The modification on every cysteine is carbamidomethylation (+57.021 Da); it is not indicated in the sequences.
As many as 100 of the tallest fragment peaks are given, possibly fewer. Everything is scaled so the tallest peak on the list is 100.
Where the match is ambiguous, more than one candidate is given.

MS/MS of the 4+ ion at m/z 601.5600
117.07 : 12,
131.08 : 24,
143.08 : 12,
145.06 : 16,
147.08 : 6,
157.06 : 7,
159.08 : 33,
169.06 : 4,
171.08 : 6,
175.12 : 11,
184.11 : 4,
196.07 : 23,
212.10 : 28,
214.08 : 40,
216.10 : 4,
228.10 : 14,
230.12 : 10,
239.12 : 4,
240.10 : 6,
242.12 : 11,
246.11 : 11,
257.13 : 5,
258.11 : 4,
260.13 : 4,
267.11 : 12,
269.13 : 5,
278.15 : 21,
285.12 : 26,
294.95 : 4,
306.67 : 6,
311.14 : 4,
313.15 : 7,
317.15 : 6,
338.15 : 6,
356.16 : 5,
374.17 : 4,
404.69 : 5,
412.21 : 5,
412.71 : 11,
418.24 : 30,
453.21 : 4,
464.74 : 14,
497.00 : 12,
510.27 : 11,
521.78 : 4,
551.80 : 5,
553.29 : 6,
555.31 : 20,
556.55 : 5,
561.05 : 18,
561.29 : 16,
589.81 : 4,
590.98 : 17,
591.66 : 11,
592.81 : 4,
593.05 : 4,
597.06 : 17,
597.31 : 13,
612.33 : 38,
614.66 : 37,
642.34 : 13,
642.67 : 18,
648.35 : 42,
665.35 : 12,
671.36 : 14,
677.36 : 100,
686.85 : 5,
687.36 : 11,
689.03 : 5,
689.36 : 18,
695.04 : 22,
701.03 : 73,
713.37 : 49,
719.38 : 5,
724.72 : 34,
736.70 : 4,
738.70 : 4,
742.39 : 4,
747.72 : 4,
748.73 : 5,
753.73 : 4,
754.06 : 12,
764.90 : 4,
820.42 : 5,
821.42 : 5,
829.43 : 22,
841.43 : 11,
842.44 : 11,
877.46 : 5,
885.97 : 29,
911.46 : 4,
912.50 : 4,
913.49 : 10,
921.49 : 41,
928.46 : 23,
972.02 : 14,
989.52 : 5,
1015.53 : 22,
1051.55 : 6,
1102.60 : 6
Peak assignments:
y1	175.12
y4	418.24
y5	555.31
y5²⁺	278.15
y6	612.33
y6²⁺	306.67
y7	713.37
y8	841.43
y9	928.46
y9²⁺	464.74
y13²⁺	686.85
y14²⁺	764.90
y14³⁺	510.27
y15²⁺	829.43
y15³⁺	553.29
y16²⁺	885.97
y16³⁺	590.98
y17²⁺	921.49
y17³⁺	614.66
y18²⁺	972.02
y18³⁺	648.35
y19²⁺	1015.53
y19³⁺	677.36
y20³⁺	701.03
y21³⁺	724.72
y22³⁺	753.73
b2	145.06
b5	374.17
y8-H2O²⁺	412.21
y8-NH3²⁺	412.71
y15-H2O²⁺	820.42
y16-NH3²⁺	877.46
y17-H2O²⁺	912.50
b3-H2O	214.08
b4-H2O	285.12
b5-H2O	356.16
a2	117.07
prec-H2O⁴⁺	597.06
prec-NH3⁴⁺	597.31
int(SA-CO)	131.08
int(AA)	143.08
int(SA)	159.08
int(QT-H2O)	212.10
int(SQ)	216.10
int(SSA-H2O)	228.10
int(QT)	230.12
int(AST-H2O)	242.12
int(SSA)	246.11
int(AST)	260.13
int(SQT)	317.15
y8 iso1	842.44
Proposed peptide: GSSAASTALERPSFLSQTGHGVSR - 99%
PTMs: none
Monoisotopic mass: 2402.1938 Da
Error: +7.1 ppm
Share of listed intensity explained: 72%
Cleavages seen: 17 of 23
Neutral mass: 2402.211 Da
Order taken from the database: G1-S2, P12-L15, G21-S23

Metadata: organism=Homo sapiens. Fragmentation | HCD.